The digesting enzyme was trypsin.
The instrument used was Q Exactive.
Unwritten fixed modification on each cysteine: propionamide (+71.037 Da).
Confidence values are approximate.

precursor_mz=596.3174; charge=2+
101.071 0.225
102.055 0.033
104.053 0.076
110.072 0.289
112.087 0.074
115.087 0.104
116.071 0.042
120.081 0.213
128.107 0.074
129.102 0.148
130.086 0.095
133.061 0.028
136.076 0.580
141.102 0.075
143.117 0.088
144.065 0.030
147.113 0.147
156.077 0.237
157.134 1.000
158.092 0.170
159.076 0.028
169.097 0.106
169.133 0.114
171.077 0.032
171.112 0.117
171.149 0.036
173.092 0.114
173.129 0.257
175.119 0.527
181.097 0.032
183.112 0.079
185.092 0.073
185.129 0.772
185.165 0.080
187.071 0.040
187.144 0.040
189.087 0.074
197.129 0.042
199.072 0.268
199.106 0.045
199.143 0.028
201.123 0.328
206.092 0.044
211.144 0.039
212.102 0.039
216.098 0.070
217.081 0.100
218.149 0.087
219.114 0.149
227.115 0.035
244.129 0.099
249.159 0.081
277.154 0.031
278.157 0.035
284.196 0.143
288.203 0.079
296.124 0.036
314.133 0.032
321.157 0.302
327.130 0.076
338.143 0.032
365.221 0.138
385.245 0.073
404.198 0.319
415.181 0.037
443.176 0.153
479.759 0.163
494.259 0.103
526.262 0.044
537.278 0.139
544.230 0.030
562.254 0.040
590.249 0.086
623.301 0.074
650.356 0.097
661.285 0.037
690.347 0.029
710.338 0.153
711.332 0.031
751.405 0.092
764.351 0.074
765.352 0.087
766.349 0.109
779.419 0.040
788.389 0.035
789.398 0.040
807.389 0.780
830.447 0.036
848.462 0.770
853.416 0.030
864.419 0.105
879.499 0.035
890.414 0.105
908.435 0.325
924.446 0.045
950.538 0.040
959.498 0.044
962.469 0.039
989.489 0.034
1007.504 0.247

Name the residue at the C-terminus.
K, lysine.

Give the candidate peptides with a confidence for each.
1) AIVTPSEEFAK, probability 99%

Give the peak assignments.
  102.055 imm(E)
  120.081 imm(F)
  129.102 y1-H2O
  130.086 y1-NH3
  147.113 y1
  157.134 a2
  185.129 b2
  201.123 y2-NH3
  218.149 y2
  284.196 b3
  296.124 int(PSE-H2O)
  314.133 int(PSE)
  365.221 y3
  385.245 b4
  404.198 y7++
  415.181 int(TPSE)
  443.176 int(PSEE)
  494.259 y4
  590.249 int(PSEEF)
  623.301 y5
  661.285 int(PSEEFA)
  710.338 y6
  807.389 y7
  908.435 y8
  989.489 y9-H2O
  1007.504 y9